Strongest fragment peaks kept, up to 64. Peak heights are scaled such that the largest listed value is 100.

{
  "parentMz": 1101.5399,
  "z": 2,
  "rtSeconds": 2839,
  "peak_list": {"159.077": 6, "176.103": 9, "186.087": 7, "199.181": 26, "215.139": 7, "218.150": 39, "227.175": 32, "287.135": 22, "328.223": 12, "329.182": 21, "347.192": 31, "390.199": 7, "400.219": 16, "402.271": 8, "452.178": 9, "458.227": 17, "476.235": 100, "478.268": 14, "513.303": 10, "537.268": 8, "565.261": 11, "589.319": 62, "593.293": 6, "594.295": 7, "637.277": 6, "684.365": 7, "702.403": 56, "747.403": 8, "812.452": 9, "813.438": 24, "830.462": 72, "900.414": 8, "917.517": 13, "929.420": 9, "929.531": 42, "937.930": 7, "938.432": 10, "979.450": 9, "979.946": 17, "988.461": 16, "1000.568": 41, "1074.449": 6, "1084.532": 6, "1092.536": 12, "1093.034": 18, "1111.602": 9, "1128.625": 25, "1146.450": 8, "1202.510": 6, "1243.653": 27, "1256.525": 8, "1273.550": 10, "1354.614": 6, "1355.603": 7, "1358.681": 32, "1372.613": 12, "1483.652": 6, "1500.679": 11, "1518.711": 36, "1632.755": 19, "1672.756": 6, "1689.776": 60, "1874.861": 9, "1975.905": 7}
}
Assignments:
y2 218.150
y3 347.192
y4 476.235
y5 589.319
y6 702.403
y7 830.462
y8 929.531
y9 1000.568
y10 1128.625
y11 1243.653
y12 1358.681
y13 1518.711
y14 1632.755
y15 1689.776
y17 1874.861
y17^2 937.930
y18 1975.905
y18^2 988.461
b2 227.175
b3 328.223
b5 513.303
b7 684.365
b10 1074.449
b11 1202.510
b12 1273.550
b13 1372.613
b14 1500.679
y3-H2O 329.182
y4-H2O 458.227
y7-H2O 812.452
y7-NH3 813.438
y10-NH3 1111.602
y15-NH3 1672.756
y16-H2O^2 900.414
y17-NH3^2 929.420
y18-H2O^2 979.450
y18-NH3^2 979.946
b12-NH3 1256.525
b13-H2O 1354.614
b14-NH3 1483.652
a2 199.181
parent-H2O^2 1092.536
parent-NH3^2 1093.034
internal TG 159.077
internal GQ 186.087
internal LT 215.139
internal TGQ 287.135
internal LTGQ 400.219
y17^2 iso1 938.432
Hits:
1. ILTGQGNC(+57.02)DDQAVQLIEEAK [near certain, 99%]
Modified residues: carbamidomethylation on C8 | Formula: C91H152N26O35S | Monoisotopic mass: 2201.0634 Da | Mass error: +0.8 ppm | Bonds covered: 16 of 19 | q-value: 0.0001 | Source protein: Sll1771 protein (sll1771, P73626) | Protein's organism: Synechocystis sp. | Residues whose order the peaks leave open: G4-Q5, A19-K20

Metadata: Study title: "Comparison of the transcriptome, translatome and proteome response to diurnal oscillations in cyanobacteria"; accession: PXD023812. Material from Synechocystis sp. PCC 6803 substr. GT-I was analysed. The sample: strain: PCC 6803 substrain GT-I; material: cells; medium: BG-11; setting: turbidostat photobioreactor, artificial day-night light regime, 7% CO2. Digestion of the proteins employed trypsin. Acquisition: HCD on Q Exactive HF.